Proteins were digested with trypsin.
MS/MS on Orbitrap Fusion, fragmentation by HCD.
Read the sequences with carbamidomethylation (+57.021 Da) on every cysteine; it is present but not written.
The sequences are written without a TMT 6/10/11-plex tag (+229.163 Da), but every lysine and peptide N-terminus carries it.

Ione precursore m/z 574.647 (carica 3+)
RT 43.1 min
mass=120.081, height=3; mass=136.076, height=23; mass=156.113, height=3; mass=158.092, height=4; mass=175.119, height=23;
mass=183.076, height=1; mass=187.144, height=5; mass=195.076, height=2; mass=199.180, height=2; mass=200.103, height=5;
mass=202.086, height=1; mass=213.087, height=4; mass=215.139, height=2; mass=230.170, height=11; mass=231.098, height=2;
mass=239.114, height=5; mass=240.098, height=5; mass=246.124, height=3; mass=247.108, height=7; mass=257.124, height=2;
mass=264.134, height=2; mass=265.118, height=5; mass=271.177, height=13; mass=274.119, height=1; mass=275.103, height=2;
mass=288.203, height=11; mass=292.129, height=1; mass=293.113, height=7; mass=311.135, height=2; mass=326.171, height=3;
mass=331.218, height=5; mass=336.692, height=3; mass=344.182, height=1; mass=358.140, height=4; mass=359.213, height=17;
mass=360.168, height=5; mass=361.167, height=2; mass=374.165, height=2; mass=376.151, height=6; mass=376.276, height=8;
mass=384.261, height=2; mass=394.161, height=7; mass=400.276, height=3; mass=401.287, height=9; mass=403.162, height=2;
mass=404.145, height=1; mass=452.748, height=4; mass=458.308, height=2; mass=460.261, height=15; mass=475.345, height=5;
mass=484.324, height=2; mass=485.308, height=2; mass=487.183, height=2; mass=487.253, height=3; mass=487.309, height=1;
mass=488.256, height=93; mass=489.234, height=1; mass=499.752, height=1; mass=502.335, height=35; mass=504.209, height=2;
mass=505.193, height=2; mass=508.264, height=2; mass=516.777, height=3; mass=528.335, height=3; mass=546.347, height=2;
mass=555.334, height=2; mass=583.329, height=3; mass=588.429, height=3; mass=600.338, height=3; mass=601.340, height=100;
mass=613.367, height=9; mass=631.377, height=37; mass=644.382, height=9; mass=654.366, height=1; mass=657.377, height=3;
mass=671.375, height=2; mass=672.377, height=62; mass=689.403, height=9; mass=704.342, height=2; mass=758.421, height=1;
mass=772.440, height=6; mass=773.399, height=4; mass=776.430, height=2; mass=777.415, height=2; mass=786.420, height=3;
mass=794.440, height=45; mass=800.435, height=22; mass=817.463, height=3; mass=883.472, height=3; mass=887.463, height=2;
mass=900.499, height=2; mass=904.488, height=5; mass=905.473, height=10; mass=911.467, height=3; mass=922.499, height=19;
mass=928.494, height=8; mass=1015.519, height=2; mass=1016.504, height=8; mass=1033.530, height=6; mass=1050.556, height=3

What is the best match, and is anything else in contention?
EELAQQYETILR
Conf.: 0.99

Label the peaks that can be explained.
- b3+, 601.340
- b2+, 488.256
- b4+, 672.377
- y6+, 794.440
- y5+, 631.377
- y4+, 502.335
- y1+, 175.119
- imm(Y), 136.076
- b5+, 800.435
- y7+, 922.499
- b1+, 359.213
- a2+, 460.261
- y2-NH3+, 271.177
- intact tag, 230.170
- y2+, 288.203
- y7-NH3+, 905.473
- a4+, 644.382
- y3+, 401.287
- y5-H2O+, 613.367
- b6+, 928.494
- internal-YE, 293.113
- internal-YET, 394.161
- y8-NH3+, 1033.530
- a5+, 772.440
- internal-YET-H2O, 376.151
- a1+, 331.218
- internal-TI-CO, 187.144
- y7-H2O+, 904.488
- internal-YE-CO, 265.118
- internal-AQ, 200.103
- y7-H2O++, 452.748
- y1-NH3+, 158.092
- internal-ET-H2O, 213.087
- internal-ETI-H2O, 326.171
- y8+, 1050.556
- b3-H2O+, 583.329
- b6-NH3+, 911.467
- y8-H2O++, 516.777
- internal-TI, 215.139
- y6-H2O+, 776.430
- y3-NH3+, 384.261
- internal-QY-CO, 264.134
- internal-YE-H2O, 275.103
- a6+, 900.499
- y6-NH3+, 777.415
- internal-ET, 231.098
- internal-QQ, 257.124
- y4-H2O+, 484.324
- y4-NH3+, 485.308
- internal-ETI, 344.182
- b4-H2O+, 654.366
- internal-QY, 292.129

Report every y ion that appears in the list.
y1, y2, y3, y4, y5, y6, y7 and y8.